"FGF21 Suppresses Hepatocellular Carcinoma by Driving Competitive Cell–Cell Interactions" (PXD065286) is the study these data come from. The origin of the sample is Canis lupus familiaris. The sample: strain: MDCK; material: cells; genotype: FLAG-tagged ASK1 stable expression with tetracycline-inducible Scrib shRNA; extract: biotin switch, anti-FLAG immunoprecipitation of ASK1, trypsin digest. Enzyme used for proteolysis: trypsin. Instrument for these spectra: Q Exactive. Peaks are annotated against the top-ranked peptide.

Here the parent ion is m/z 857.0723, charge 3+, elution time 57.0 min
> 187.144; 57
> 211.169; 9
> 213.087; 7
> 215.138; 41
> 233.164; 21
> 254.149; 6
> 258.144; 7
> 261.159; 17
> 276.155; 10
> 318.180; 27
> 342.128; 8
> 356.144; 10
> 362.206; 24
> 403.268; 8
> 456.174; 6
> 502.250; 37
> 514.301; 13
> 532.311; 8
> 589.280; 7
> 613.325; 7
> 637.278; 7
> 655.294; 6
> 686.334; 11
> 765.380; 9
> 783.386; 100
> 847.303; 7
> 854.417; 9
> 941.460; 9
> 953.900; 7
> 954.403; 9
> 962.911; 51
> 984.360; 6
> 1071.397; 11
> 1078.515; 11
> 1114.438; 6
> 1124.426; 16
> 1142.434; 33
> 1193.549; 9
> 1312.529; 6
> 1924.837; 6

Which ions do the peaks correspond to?
276.16 is y2 +EK, 502.25 is y4 +PE, 589.28 is y5 +S, 686.33 is y6 +P, 783.39 is y7 +P, 854.42 is y8 +A, 941.46 is y9 +S, 1078.52 is y10 +H, 1193.55 is y11 +D, 962.91 is y17^2+, 215.14 is b2 +TL, 362.21 is b3 +F, 532.31 is b5 +LG, 258.14 is y2-18, 765.38 is y7-18, 953.90 is y17-18^2+, 954.40 is y17-17^2+, 514.30 is b5-18, 187.14 is a2, 213.09 is int. PD, 233.16 is int. LF-28, 261.16 is int. LF, 318.18 is int. FLG, 342.13 is int. PDE, 356.14 is int. PEE, 456.17 is int. PDEN, 637.28 is int. PPSPEE

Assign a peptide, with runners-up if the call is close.
1. TLFLGIPDENFEDHSAPPSPEEK (99%)

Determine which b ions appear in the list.
b2, b3 and b5.

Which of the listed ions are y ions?
y2, y4, y5, y6, y7, y8, y9, y10, y11 and y17.

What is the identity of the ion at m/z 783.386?
m/z 783.386: y7, the last 7 residues (PPSPEEK), charge 1+.

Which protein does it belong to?
mitogen-activated protein kinase kinase kinase (MAP3K5, A0A8C0M897), residues 1007 to 1029.